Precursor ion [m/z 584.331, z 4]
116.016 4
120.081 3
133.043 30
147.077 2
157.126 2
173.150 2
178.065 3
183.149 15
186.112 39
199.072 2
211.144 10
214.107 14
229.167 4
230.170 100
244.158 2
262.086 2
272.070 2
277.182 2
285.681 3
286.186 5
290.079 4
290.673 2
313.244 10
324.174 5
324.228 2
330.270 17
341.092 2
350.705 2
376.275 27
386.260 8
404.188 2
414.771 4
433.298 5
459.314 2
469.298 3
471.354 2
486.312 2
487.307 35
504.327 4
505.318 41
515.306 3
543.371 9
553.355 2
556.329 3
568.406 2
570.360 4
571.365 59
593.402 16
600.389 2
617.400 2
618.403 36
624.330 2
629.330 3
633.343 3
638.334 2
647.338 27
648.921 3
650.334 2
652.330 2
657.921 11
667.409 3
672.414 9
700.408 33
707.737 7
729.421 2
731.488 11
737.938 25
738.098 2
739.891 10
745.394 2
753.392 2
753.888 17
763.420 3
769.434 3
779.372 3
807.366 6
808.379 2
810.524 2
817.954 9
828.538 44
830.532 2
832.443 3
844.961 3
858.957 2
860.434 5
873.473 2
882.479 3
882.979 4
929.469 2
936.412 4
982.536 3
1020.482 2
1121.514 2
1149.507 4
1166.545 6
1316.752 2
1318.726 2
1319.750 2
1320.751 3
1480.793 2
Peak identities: {"230.17": "intact tag", "571.37": "b2", "828.54": "y5", "505.32": "y2", "618.40": "y3", "487.31": "y2-H2O", "700.41": "b3", "133.04": "immonium C(cam)", "376.28": "y1", "647.34": "internal C(+57.02)EK(+229.16)", "737.94": "y8++", "753.89": "b7++", "593.40": "y6++", "183.15": "internal PL-CO", "731.49": "y4", "657.92": "y7++", "211.14": "internal PL", "543.37": "a2", "817.95": "y9++", "672.41": "a3", "807.37": "internal C(+57.02)C(+57.02)EK(+229.16)", "286.19": "b2++", "860.43": "b4", "290.08": "internal EC(+57.02)", "414.77": "y5++", "1149.51": "b6", "882.98": "y10++ 13C", "629.33": "internal C(+57.02)EK(+229.16)-H2O", "648.92": "y7-H2O++", "882.48": "y10++", "832.44": "a4", "810.52": "y5-H2O", "244.16": "y2-H2O++", "600.39": "y3-H2O", "553.36": "b2-H2O", "324.23": "internal PLL", "873.47": "y10-H2O++", "729.42": "y8-NH3++", "1121.51": "a6", "262.09": "internal EC(+57.02)-CO", "858.96": "b9++", "277.18": "b2-H2O++", "272.07": "internal EC(+57.02)-H2O", "350.71": "b3++"}
Possible identities:
1. (+229.16)-LK(+100.02)EC(+57.02)C(+57.02)EK(+229.16)PLLEK(+229.16)	fairly high
Bond coverage: 10 of 11
Protein: Albumin (ALB, P02768)
Protein positions: 299-310
Organism: Homo sapiens
Observed mass: 2333.295 Da
Order not fixed by the main ion series: L1-K2

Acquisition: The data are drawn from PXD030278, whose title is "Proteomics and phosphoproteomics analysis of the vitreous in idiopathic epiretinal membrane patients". The biological source of the sample is Homo sapiens. The sample: material: vitreous humor. The peptides result from digestion with trypsin. Measured on Orbitrap Exploris 480 (HCD).